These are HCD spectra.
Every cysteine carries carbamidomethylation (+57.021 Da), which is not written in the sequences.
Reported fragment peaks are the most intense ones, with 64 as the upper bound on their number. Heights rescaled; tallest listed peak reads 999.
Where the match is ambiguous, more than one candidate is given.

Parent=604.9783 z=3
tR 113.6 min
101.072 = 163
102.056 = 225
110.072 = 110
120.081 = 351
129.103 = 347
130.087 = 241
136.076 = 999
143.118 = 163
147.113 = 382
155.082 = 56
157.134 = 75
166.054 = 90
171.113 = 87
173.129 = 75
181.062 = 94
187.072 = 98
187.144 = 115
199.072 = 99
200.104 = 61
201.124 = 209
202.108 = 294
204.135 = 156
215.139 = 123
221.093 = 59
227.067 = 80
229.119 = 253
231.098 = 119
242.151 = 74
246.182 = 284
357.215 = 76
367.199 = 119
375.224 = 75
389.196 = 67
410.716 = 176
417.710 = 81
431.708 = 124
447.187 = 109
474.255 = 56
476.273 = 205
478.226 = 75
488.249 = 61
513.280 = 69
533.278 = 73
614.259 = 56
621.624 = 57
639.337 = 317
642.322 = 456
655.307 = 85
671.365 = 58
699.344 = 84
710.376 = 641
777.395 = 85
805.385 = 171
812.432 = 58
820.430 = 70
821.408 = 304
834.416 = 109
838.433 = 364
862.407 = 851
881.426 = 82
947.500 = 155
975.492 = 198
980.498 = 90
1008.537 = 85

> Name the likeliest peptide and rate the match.
GRELGEYGLQAYTEVK
P(correct): 99%
Alternative assignments: none in contention

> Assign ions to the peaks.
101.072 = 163 [Imm-Q]
102.056 = 225 [Imm-E]
110.072 = 110 [?]
120.081 = 351 [?]
129.103 = 347 [y1-H2O]
130.087 = 241 [y1-NH3]
136.076 = 999 [Imm-Y]
143.118 = 163 [internal-LG-CO]
147.113 = 382 [y1]
155.082 = 56 [?]
157.134 = 75 [?]
166.054 = 90 [?]
171.113 = 87 [internal-LG]
173.129 = 75 [?]
181.062 = 94 [?]
187.072 = 98 [internal-GE]
187.144 = 115 [?]
199.072 = 99 [?]
200.104 = 61 [internal-QA]
201.124 = 209 [internal-EV-CO]
202.108 = 294 [?]
204.135 = 156 [?]
215.139 = 123 [?]
221.093 = 59 [internal-YG]
227.067 = 80 [?]
229.119 = 253 [internal-EV]
231.098 = 119 [internal-TE]
242.151 = 74 [internal-LQ]
246.182 = 284 [y2]
357.215 = 76 [y3-H2O]
367.199 = 119 [?]
375.224 = 75 [y3]
389.196 = 67 [?]
410.716 = 176 [y7-H2O 2+]
417.710 = 81 [?]
431.708 = 124 [b8 2+]
447.187 = 109 [?]
474.255 = 56 [?]
476.273 = 205 [y4]
478.226 = 75 [?]
488.249 = 61 [b9 2+]
513.280 = 69 [b5]
533.278 = 73 [?]
614.259 = 56 [?]
621.624 = 57 [?]
639.337 = 317 [y5]
642.322 = 456 [b6]
655.307 = 85 [?]
671.365 = 58 [?]
699.344 = 84 [?]
710.376 = 641 [y6]
777.395 = 85 [a7]
805.385 = 171 [b7]
812.432 = 58 [?]
820.430 = 70 [?]
821.408 = 304 [y7-NH3]
834.416 = 109 [a8]
838.433 = 364 [y7]
862.407 = 851 [b8]
881.426 = 82 [?]
947.500 = 155 [a9]
975.492 = 198 [b9]
980.498 = 90 [?]
1008.537 = 85 [y9]

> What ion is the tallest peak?
Ion Imm-Y is the peak at m/z 136.076: the immonium ion of tyrosine.